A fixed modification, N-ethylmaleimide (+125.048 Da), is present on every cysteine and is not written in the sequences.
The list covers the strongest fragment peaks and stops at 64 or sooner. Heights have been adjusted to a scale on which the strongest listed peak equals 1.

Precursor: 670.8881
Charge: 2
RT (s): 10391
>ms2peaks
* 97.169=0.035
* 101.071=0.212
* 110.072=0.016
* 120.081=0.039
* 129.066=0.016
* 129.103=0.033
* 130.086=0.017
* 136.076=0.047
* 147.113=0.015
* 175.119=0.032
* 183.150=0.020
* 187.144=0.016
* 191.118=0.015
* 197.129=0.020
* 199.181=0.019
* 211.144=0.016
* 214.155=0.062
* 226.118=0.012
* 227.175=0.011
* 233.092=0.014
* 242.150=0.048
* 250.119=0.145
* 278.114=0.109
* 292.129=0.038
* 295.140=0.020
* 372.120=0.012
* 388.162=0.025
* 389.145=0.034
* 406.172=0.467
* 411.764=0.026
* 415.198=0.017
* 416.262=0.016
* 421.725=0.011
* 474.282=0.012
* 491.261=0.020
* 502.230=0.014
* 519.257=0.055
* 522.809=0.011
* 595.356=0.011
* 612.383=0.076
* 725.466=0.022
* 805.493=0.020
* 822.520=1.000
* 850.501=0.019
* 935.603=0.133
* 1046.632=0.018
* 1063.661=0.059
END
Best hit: NYQIPLPVLQR, probability 99%
Modifications: none | Precursor mass error: +0.3 ppm | Intensity explained: 88% | Bond coverage: 7 of 10 | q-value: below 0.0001 | Protein: Nucleolar pre-ribosomal-associated protein 1 (Dmel\CG12499, Q9VD07) | Observed mass: 1339.762 Da
Explained peaks: 101.07 is immonium Q, 136.08 is immonium Y, 175.12 is y1, 183.15 is internal IP-28, 197.13 is internal PV, 211.14 is internal IP, 214.16 is internal QI-28, 242.15 is internal QI, 250.12 is a2, 278.11 is b2, 292.13 is internal YQ, 388.16 is b3-18, 389.15 is b3-17, 406.17 is b3, 411.76 is y7(2+), 416.26 is y3, 491.26 is a4, 502.23 is b4-17, 519.26 is b4, 595.36 is y5-17, 612.38 is y5, 725.47 is y6, 805.49 is y7-17, 822.52 is y7, 935.60 is y8, 1046.63 is y9-17, 1063.66 is y9

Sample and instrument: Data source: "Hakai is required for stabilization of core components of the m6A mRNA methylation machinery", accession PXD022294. The sample is from Drosophila melanogaster. Conditions of this sample: strain: S2R+; material: cells; genotype: control knockdown (lacZ dsRNA). Digestion: trypsin. These are HCD spectra acquired on Q Exactive Plus.